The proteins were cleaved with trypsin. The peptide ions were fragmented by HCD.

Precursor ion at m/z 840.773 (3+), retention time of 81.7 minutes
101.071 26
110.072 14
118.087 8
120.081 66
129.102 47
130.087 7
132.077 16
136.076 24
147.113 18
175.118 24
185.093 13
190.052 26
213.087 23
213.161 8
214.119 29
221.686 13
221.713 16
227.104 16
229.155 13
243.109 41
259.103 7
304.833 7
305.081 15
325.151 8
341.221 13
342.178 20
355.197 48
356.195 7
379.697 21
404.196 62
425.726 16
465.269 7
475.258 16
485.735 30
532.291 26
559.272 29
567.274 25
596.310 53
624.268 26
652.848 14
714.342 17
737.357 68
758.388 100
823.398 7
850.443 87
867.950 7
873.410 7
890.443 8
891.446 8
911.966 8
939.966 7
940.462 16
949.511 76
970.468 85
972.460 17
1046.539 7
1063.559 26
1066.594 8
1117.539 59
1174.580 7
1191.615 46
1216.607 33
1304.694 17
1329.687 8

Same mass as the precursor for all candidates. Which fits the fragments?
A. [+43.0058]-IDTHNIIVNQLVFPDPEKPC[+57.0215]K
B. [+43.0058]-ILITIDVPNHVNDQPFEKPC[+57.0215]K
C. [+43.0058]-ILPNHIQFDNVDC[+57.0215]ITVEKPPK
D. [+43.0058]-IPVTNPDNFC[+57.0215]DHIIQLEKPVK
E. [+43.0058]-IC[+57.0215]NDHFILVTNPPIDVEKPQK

Option A: [+43.0058]-IDTHNIIVNQLVFPDPEKPC[+57.0215]K. How many b and y ions does each candidate match? 23 for A, 3 for B, 2 for C, 1 for D and 1 for E.

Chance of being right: 0.99
Assigned peaks:
  147.113 y1
  404.196 y3
  532.291 y4
  758.388 y6
  379.697 y6^2
  873.410 y7
  970.468 y8
  485.735 y8^2
  1117.539 y9
  559.272 y9^2
  1216.607 y10
  1329.687 y11
  624.268 b5
  737.357 b6
  850.443 b7
  425.726 b7^2
  949.511 b8
  475.258 b8^2
  1063.559 b9
  1191.615 b10
  596.310 b10^2
  1304.694 b11
  652.848 b11^2
  130.087 y1-NH3
  1174.580 b10-NH3
  129.102 a1
  185.093 internal-PD-CO
  213.087 internal-PD
  213.161 internal-IV
  214.119 internal-VN
  227.104 internal-PE
  243.109 internal-NQ
  341.221 internal-NII
  342.178 internal-VNQ
  355.197 internal-PEK
  356.195 internal-NQL
  567.274 internal-PDPEK
  101.071 immonium Q
  110.072 immonium H
  120.081 immonium F